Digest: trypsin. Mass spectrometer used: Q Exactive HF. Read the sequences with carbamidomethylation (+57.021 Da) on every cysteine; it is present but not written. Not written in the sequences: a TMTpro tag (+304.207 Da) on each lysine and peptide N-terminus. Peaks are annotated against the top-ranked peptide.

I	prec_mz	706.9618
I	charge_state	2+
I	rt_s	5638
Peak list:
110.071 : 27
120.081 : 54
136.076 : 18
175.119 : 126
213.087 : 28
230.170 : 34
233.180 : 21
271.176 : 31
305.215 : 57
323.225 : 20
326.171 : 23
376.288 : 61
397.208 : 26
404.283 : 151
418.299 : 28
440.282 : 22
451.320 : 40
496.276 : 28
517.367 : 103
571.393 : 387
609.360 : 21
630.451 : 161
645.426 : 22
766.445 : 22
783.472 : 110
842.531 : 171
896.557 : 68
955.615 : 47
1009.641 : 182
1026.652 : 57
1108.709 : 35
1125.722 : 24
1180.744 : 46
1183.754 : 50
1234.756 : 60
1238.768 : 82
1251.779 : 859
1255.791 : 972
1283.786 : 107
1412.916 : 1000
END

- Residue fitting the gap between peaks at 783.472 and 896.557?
  The gap equals 113.085 and corresponds to leucine or isoleucine (L/I), which has a residue mass of 113.084.

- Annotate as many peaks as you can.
  175.119 is y1 +R | 571.393 is y5 | 783.472 is y7 +PD | 896.557 is y8 +L | 1009.641 is y9 +I | 404.283 is b1 +V | 517.367 is b2 +I | 630.451 is b3 +L | 842.531 is b5 +PD | 955.615 is b6 +L | 1026.652 is b7 +A | 1125.722 is b8 +V | 271.176 is y2-NH3 | 766.445 is y7-NH3 | 376.288 is a1 | 1412.916 is precursor | 326.171 is internal-LPD | 397.208 is internal-PDLA | 496.276 is internal-PDLAV | 609.360 is internal-PDLAVL | 305.215 is cleaved tag

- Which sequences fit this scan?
  VILPDLAVLR
Confidence: 0.99

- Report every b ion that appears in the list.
  b1, b2, b3, b5, b6, b7 and b8.

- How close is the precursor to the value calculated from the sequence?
  By calculation the m/z is 706.9616, which means an error of +0.2 ppm.